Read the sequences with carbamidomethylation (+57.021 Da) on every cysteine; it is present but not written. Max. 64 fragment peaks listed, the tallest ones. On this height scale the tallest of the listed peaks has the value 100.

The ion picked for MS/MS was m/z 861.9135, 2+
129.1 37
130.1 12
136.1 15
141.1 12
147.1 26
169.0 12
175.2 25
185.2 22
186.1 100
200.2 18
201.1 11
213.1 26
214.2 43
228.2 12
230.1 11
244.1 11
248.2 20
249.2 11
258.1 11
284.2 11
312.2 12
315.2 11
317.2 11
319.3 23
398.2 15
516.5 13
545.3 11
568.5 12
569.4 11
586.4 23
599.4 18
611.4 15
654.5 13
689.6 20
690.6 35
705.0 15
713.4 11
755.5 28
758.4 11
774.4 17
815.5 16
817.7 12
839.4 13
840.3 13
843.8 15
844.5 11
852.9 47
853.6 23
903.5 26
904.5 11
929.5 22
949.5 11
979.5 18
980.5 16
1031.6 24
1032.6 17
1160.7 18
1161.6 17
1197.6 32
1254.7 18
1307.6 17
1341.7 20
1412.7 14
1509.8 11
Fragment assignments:
| m/z | ion |
|---|---|
| 129.1 | y1-H2O |
| 136.1 | imm Y |
| 147.1 | y1 |
| 186.1 | a2 |
| 214.2 | b2 |
| 248.2 | y2 |
| 315.2 | b3 |
| 319.3 | y3 |
| 398.2 | b4-H2O |
| 516.5 | y8 2+ |
| 545.3 | b5-H2O |
| 611.4 | y5 |
| 654.5 | y10 2+ |
| 705.0 | y11 2+ |
| 755.5 | y12 2+ |
| 774.4 | y6 |
| 852.9 | precursor-H2O 2+ |
| 903.5 | y7 |
| 904.5 | y7 isotope |
| 949.5 | b8 |
| 1031.6 | y8 |
| 1032.6 | y8 isotope |
| 1160.7 | y9 |
| 1307.6 | y10 |
| 1509.8 | y12 |
Possible peptides:
- NVTTFEKEYYEATK	confident
Elemental formula: C78H115N17O27; Theoretical neutral mass: 1721.8148 Da; Mass error: -1.4 ppm; Bond coverage: 11 of 13; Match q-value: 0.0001; Protein: Guanine nucleotide-binding protein subunit alpha (A0A913Y0F6); Taxon: Exaiptasia diaphana; Measured neutral mass: 1721.812 Da

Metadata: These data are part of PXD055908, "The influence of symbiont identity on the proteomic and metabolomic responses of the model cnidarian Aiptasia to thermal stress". The sample comes from Exaiptasia diaphana. Conditions of this sample: material: host tissue fraction (symbionts removed). Digestion was done with trypsin. Instrument: Orbitrap Fusion Lumos, HCD. Low-resolution MS/MS; allow 0.5 m/z on fragment masses.